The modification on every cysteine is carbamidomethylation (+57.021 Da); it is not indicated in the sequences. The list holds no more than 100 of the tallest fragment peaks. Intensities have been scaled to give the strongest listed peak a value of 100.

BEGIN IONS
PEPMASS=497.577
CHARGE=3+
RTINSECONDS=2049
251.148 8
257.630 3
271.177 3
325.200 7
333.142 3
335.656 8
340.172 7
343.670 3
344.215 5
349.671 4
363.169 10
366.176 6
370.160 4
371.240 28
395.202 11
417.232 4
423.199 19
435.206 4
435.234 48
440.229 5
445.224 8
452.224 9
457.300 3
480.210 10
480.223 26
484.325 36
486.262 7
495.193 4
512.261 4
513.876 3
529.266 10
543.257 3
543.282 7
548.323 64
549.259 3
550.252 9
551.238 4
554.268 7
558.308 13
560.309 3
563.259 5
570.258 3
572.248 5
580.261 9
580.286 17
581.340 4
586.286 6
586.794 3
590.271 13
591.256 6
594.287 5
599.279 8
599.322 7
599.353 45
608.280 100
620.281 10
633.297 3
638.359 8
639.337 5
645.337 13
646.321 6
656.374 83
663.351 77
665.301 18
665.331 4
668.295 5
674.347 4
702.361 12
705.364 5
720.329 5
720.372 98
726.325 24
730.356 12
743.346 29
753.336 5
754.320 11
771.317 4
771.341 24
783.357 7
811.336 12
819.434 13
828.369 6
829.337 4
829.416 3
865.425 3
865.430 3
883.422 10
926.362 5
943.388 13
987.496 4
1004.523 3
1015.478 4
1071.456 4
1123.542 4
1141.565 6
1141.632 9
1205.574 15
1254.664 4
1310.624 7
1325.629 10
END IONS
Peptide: GDIHGQYGDLM[Oxidation]RL [99%]
Modifications: oxidation on M11 | Chemical formula: C63H99N19O21S | Intensity explained: 69% | Bonds covered: 8 of 12 | Precursor neutral mass: 1489.709 Da | Residues whose order the peaks leave open: G1-I3, M11-L13
Peaks accounted for:
ion	m/z
b6	608.280
y6	720.372
y6-CH4SO	656.374
y5	663.351
y4	548.323
y3	435.234
y5-CH4SO	599.353
y4-CH4SO	484.325
a7	743.346
y3-CH4SO	371.240
b5	480.223
b7	771.341
b4	423.199
a6	580.286
y10	1205.574
b6-H2O	590.271
b9	943.388
y7-CH4SO	819.434
y5-H2O	645.337
y6-H2O	702.361
b8-NH3	811.336
b7-NH3	754.320
a4	395.202
a5	452.224
int IH	251.148
b6-NH3	591.256
int DIH	366.176
b8	828.369
y5-NH3	646.321
b7-H2O	753.336
b9-NH3	926.362
y10-H2O++	594.287
y11-CH4SO	1254.664
y7-H2O	865.425
y9-CH4SO	1004.523
y2-NH3	271.177

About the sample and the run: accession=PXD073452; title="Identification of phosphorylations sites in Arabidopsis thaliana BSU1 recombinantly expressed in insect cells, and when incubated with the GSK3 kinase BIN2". The biological source of the sample is Arabidopsis thaliana. The peptides result from digestion with chymotrypsin.